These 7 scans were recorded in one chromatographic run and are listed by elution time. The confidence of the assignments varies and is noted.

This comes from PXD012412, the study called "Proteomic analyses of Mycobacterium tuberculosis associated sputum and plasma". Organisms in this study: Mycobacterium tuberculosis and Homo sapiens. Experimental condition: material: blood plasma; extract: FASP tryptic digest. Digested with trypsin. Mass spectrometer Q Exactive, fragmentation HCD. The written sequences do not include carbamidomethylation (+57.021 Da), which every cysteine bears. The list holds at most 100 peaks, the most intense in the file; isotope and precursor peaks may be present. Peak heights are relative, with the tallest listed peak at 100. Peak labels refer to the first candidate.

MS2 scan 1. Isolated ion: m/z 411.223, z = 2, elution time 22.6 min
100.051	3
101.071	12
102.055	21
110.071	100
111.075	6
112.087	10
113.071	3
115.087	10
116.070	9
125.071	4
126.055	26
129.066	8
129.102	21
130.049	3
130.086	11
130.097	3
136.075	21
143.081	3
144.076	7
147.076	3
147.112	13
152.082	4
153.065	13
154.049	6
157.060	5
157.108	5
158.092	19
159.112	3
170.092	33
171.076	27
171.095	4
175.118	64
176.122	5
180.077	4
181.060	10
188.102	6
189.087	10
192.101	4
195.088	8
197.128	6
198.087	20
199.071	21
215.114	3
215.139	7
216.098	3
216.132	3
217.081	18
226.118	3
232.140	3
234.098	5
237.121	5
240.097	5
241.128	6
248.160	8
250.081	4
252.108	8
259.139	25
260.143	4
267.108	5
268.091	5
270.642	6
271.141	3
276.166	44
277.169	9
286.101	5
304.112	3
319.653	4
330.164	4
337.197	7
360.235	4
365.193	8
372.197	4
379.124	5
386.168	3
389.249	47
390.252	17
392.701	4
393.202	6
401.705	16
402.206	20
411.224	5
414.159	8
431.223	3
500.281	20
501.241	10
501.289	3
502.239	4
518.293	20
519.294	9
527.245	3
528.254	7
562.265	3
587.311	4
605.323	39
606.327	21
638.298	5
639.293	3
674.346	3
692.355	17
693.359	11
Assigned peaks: none made
Proposed peptide: no confident match
Observed mass: 820.431 Da

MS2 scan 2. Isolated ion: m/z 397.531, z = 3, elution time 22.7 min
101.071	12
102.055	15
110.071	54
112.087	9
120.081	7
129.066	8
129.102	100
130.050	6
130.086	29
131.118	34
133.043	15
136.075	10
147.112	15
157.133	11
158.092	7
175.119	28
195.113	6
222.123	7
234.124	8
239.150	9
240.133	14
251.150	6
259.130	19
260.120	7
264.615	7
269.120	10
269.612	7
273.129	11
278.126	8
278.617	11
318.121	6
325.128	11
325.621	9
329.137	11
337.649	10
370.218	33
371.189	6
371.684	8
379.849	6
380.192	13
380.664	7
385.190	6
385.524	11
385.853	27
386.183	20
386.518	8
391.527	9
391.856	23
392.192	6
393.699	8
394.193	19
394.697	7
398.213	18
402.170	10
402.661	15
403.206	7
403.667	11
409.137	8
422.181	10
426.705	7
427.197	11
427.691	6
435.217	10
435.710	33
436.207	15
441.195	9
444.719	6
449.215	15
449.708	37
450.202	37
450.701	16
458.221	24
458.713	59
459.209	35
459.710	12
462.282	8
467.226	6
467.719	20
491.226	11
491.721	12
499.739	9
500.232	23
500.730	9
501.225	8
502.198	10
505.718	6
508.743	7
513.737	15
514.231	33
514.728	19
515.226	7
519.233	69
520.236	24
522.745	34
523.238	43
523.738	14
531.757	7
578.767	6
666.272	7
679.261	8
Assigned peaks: 101.07 a1 | 102.06 imm(E) | 110.07 imm(H) | 120.08 b2-H2O++ | 129.10 y1-H2O | 130.09 y1-NH3 | 147.11 y1 | 239.15 b2-H2O | 240.13 b2-NH3 | 259.13 y2-NH3 | 329.14 b5-NH3++ | 337.65 b5++ | 371.19 int. LQE | 385.19 b6-H2O++ | 391.53 precursor-H2O+++ | 391.86 precursor-NH3+++ | 392.19 precursor-NH3+++ M+1 | 394.19 b6++ | 394.70 b6++ M+1 | 402.17 y6-H2O++ | 402.66 y6-NH3++ | 409.14 int. E(ca)LQ | 449.22 b7-H2O++ | 449.71 b7-NH3++ | 458.22 b7++ | 458.71 y7-H2O++ | 459.21 y7-NH3++ | 459.71 y7-NH3++ M+1 | 467.72 y7++ | 513.74 b8-H2O++ | 514.23 b8-NH3++ | 514.73 b8-NH3++ M+1 | 515.23 b8-NH3++ M+2 | 522.75 b8++ | 666.27 y5-H2O
Proposed peptide: QKLHELQEK and a calcium ion in place of two protons (+37.947 Da), position not fixed by the fragments
How sure: fairly confident
Organism: Homo sapiens; Observed mass: 1189.571 Da

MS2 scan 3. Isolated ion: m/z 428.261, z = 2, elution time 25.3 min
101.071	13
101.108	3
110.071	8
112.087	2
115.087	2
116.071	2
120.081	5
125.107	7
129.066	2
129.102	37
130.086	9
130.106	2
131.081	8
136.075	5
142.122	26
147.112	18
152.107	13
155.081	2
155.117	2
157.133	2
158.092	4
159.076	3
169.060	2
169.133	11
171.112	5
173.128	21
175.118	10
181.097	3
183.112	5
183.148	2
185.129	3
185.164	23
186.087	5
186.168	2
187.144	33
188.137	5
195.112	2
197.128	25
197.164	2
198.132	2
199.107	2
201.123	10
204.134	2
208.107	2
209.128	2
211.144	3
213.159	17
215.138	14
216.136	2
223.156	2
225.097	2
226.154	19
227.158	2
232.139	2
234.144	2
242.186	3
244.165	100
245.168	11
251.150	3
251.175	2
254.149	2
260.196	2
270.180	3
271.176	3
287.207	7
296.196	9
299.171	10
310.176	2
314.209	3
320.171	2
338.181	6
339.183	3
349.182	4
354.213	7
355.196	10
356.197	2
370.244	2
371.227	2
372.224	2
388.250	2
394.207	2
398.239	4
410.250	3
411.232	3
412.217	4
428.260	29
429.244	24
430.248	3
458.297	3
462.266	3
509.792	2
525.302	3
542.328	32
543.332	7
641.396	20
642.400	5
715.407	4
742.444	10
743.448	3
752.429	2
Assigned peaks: 101.07 imm(Q) | 101.11 imm(K) | 129.10 y1-H2O | 130.09 y1-NH3 | 130.11 y1-H2O M+1 | 147.11 y1 | 157.13 a2 | 185.13 b2 | 226.15 y2-H2O | 227.16 y2-H2O M+1 | 244.17 y2 | 245.17 y2 M+1 | 299.17 int. NLA | 525.30 y5-NH3 | 542.33 y5 | 543.33 y5 M+1
Proposed peptide: ALQNLAPK with an M+1 precursor
How sure: doubtful
Runners-up: (carb)-SPLAIRR, doubtful
More than one sequence is compatible with the scan.
Observed mass: 854.507 Da (M+1 peak)

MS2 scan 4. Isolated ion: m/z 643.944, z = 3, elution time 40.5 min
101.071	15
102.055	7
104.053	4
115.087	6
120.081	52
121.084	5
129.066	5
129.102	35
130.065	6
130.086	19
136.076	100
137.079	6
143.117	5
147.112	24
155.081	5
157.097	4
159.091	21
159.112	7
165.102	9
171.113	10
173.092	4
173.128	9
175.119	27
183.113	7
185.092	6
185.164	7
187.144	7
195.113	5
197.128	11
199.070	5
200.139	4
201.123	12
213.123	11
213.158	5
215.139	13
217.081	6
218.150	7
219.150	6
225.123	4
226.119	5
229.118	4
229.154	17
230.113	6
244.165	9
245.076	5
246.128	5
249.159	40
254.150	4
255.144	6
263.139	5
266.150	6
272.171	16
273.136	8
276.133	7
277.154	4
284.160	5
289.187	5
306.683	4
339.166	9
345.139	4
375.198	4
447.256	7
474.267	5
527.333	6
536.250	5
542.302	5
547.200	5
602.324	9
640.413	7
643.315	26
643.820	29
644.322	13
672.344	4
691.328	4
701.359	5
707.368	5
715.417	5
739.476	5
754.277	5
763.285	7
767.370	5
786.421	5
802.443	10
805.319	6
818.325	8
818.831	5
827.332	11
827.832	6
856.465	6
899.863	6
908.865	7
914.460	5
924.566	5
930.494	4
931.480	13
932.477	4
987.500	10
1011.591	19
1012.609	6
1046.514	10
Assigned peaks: 101.07 imm(Q) | 120.08 imm(F) | 121.08 imm(F) M+1 | 129.10 y1-H2O | 130.09 y1-NH3 | 136.08 imm(Y) | 137.08 imm(Y) M+1 | 147.11 y1 | 200.14 y2-H2O | 201.12 y2-NH3 | 218.15 y2 | 230.11 int. SAA | 249.16 a2 | 277.15 b2 | 289.19 y3 | 345.14 int. DSAA | 447.26 y5 | 818.33 y16-H2O++ | 818.83 y16-H2O++ M+1 | 827.33 y16++ | 827.83 y16++ M+1 | 899.86 y17-H2O++ | 908.87 y17++
Proposed peptide: LYGSEAFATDFQDSAAAK with a calcium ion in place of two protons (+37.947 Da); the site is not settled
How sure: tentative
Observed mass: 1928.810 Da

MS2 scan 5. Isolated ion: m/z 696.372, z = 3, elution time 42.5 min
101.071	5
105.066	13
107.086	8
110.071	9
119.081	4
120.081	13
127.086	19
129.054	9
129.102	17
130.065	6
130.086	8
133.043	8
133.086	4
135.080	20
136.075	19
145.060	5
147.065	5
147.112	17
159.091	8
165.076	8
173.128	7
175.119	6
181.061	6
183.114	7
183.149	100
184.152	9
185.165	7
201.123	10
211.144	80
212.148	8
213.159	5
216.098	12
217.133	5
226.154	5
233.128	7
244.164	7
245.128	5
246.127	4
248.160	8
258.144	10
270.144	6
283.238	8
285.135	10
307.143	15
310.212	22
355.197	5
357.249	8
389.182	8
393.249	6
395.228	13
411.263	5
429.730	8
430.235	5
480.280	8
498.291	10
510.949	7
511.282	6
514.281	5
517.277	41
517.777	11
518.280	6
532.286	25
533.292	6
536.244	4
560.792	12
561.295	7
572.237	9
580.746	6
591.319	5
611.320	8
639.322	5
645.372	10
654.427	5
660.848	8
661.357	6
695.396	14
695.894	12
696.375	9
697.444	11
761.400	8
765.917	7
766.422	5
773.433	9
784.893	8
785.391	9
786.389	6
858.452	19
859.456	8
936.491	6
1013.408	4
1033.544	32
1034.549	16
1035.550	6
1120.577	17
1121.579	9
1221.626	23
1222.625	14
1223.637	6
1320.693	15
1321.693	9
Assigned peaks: 101.07 imm(Q) | 110.07 imm(H) | 120.08 imm(F) | 129.10 y1-H2O | 130.09 y1-NH3 | 136.08 imm(Y) | 147.11 y1 | 248.16 y2 | 310.21 int. PIV | 389.18 int. PYQ | 395.23 y3 | 411.26 int. PIVT | 498.29 int. PIVTS | 514.28 y4-H2O | 517.28 y8++ | 517.78 y8++ M+1 | 518.28 y8++ M+2 | 532.29 y4 | 533.29 y4 M+1 | 560.79 y9++ | 561.30 y9++ M+1 | 611.32 y10++ | 639.32 int. PYQIH | 645.37 y5 | 660.85 y11++ | 696.38 precursor+++ | 765.92 y13++ | 766.42 y13++ M+1 | 773.43 y6 | 786.39 int. PYQIHF | 936.49 y7 | 1033.54 y8 | 1034.55 y8 M+1 | 1035.55 y8 M+2 | 1120.58 y9 | 1121.58 y9 M+1 | 1221.63 y10 | 1222.63 y10 M+1 | 1223.64 y10 M+2 | 1320.69 y11 | 1321.69 y11 M+1
Proposed peptide: ERTGIPIVTSPYQIHFTK
How sure: fairly confident
Modifications: none; Calculated mass: 2086.1211 Da; Matched intensity: 43%; Organism: Bos taurus; Observed mass: 2086.094 Da; Peptide ends: one end was not made by the enzyme

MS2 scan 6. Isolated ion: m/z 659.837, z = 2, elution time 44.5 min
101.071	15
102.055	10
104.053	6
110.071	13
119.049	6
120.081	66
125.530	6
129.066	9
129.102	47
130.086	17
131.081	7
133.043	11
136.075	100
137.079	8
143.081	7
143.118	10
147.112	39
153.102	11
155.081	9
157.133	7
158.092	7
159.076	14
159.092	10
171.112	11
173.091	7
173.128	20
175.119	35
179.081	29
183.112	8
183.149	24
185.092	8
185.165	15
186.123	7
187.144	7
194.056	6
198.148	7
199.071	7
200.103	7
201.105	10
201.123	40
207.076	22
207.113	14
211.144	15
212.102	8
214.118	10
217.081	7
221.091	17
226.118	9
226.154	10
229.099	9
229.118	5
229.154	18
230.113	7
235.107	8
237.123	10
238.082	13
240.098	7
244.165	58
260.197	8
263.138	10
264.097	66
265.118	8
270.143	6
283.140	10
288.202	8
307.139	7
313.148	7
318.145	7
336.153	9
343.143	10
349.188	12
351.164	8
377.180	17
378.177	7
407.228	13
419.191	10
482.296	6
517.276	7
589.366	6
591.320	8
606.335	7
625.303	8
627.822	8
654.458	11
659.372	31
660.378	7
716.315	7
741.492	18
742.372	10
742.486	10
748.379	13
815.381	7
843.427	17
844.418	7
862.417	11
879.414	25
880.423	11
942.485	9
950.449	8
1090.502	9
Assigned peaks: 129.10 y1-H2O | 130.09 y1-NH3 | 136.08 imm(Y) | 137.08 imm(Y) M+1 | 147.11 y1 | 179.08 a1 | 207.08 b1 | 226.15 y2-H2O | 244.17 y2 | 264.10 b2 | 318.15 int. TYA-H2O | 336.15 int. TYA | 349.19 a3 | 377.18 b3 | 407.23 y3 | 742.37 y6 | 843.43 y7 | 942.49 y8
Proposed peptide: (carb)-YGLVTYATYPK
How sure: fairly confident
Modifications: carbamylation on the N-terminus; Calculated mass: 1317.6605 Da; Matched intensity: 35%; Organism: Homo sapiens; Observed mass: 1317.659 Da

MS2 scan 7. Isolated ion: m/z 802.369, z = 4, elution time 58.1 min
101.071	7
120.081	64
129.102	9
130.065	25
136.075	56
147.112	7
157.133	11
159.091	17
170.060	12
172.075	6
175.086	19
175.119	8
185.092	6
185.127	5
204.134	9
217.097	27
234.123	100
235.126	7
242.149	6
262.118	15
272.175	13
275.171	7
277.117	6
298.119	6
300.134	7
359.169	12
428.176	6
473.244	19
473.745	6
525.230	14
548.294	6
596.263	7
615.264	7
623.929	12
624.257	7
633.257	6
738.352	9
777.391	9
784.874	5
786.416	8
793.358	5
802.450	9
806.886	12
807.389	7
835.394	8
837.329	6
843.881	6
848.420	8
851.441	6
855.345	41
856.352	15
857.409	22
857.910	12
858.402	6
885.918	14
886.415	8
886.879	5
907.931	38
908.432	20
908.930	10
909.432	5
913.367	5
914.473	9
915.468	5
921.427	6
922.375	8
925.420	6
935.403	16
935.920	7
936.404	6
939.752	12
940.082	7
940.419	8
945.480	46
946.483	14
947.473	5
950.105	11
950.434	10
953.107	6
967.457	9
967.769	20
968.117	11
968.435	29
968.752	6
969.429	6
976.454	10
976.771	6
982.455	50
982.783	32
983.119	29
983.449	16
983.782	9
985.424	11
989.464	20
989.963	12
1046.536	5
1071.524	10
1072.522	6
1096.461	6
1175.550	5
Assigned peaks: none made
Proposed peptide: unassigned
Observed mass: 3205.447 Da